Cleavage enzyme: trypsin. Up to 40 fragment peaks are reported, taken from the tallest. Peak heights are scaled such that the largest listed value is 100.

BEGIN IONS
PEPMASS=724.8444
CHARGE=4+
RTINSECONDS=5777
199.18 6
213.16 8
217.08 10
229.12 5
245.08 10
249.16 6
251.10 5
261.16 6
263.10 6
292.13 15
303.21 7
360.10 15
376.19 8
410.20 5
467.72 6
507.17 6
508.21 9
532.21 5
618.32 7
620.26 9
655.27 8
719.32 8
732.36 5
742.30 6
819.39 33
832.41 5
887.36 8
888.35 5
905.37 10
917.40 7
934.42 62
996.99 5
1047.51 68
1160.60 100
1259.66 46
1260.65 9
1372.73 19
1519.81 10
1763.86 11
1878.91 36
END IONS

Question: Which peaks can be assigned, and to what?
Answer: 303.21 is y2 +KR; 618.32 is y5 +GEE; 732.36 is y6 +N; 819.39 is y7 +S; 410.20 is y7++; 934.42 is y8 +D; 467.72 is y8++; 1047.51 is y9 +I; 1160.60 is y10 +L; 1259.66 is y11 +V; 1372.73 is y12 +L; 1519.81 is y13 +F; 1763.86 is y15 +ED; 1878.91 is y16 +D; 217.08 is b2 +TD; 508.21 is b4 +YQ; 655.27 is b5 +F; 742.30 is b6 +S; 905.37 is b7 +Y; 917.40 is y8-NH3; 887.36 is b7-H2O; 888.35 is b7-NH3; 213.16 is internal-LV; 229.12 is internal-ID; 245.08 is internal-DE; 251.10 is internal-SY; 261.16 is internal-FL; 263.10 is internal-DF; 292.13 is internal-YQ; 360.10 is internal-DED; 376.19 is internal-DFL; 507.17 is internal-DEDF

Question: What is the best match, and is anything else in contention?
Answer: TDYQFSYIDEDFLVLIDSNGEEKR
Certainty: 99%

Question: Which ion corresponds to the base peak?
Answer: mz=1160.60; ion=y10; description=the last 10 residues (LIDSNGEEKR), charge 1+

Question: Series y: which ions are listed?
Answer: y2, y5, y6, y7, y8, y9, y10, y11, y12, y13, y15 and y16.

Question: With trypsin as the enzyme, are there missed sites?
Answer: The enzyme failed to cut after K23, giving a count of 1.

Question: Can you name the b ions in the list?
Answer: b2, b4, b5, b6 and b7.